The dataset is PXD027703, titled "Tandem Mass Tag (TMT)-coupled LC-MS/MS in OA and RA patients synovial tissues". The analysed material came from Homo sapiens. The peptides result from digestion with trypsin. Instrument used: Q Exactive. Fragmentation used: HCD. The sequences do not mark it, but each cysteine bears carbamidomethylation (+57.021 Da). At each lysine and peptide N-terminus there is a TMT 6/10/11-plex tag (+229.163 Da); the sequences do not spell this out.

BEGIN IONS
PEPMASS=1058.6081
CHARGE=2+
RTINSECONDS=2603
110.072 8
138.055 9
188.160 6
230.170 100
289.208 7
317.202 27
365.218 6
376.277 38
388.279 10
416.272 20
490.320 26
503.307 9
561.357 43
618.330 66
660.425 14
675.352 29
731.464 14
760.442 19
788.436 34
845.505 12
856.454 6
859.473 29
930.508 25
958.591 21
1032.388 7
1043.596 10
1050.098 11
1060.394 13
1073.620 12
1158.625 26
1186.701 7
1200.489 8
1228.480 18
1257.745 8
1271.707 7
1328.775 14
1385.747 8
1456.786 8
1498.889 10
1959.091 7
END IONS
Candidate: SVSDGIAALDLNAVANK
Chance of being right: 99%
Not ruled out: nothing close
Modified residues: only the fixed ones; Theoretical neutral mass: 2115.1941 Da; Precursor error: +3.6 ppm; Intensity explained: 88%; Backbone bonds with an ion: 16 of 16
Assigned peaks: 230.170 tag ion, 289.208 a1, 317.202 b1, 376.277 y1, 388.279 a2, 416.272 b2, 490.320 y2, 503.307 b3, 561.357 y3, 618.330 b4, 660.425 y4, 675.352 b5, 731.464 y5, 760.442 a6, 788.436 b6, 845.505 y6, 859.473 b7, 930.508 b8, 958.591 y7, 1043.596 b9, 1050.098 precursor-NH3 2+, 1073.620 y8, 1158.625 b10, 1186.701 y9, 1257.745 y10, 1271.707 b11, 1328.775 y11, 1385.747 b12, 1456.786 b13, 1498.889 y13